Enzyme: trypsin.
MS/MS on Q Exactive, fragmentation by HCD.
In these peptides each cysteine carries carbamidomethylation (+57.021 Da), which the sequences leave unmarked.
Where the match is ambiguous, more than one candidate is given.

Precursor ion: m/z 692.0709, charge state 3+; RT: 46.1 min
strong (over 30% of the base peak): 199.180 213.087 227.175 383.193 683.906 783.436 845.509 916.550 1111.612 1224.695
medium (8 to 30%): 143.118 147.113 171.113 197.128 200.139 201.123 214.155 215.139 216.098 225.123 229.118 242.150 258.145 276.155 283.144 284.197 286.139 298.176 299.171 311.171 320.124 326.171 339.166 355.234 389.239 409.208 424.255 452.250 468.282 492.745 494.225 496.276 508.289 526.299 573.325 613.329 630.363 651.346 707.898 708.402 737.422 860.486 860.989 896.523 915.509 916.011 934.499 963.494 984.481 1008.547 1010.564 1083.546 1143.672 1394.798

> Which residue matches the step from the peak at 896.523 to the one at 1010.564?
The gap amounts to 114.041; the matching residue is asparagine (N) at residue mass 114.043.

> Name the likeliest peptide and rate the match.
  IIQPDIGIITNIGISHIEK, 0.99

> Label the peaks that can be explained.
* 143.12 = int. IG-CO
* 147.11 = y1
* 171.11 = int. IG
* 197.13 = int. IT-H2O
* 199.18 = a2
* 201.12 = int. IS
* 213.09 = int. PD
* 214.16 = int. IQ-CO
* 215.14 = int. IT
* 216.10 = int. TN
* 227.18 = b2
* 229.12 = int. DI
* 242.15 = int. IQ
* 258.15 = y2-H2O
* 276.16 = y2
* 284.20 = int. IGI
* 286.14 = int. DIG
* 326.17 = int. PDI
* 355.23 = b3
* 383.19 = int. PDIG
* 389.24 = y3
* 496.28 = int. PDIGI
* 508.29 = y4-H2O
* 526.30 = y4
* 613.33 = y5
* 708.40 = y6-H2O
* 737.42 = b7
* 783.44 = y7
* 860.49 = y16++
* 860.99 = y16++ 13C
* 896.52 = y8
* 915.51 = y17-H2O++
* 916.01 = y17-H2O++ 13C
* 1010.56 = y9
* 1111.61 = y10
* 1224.70 = y11
* 1394.80 = y13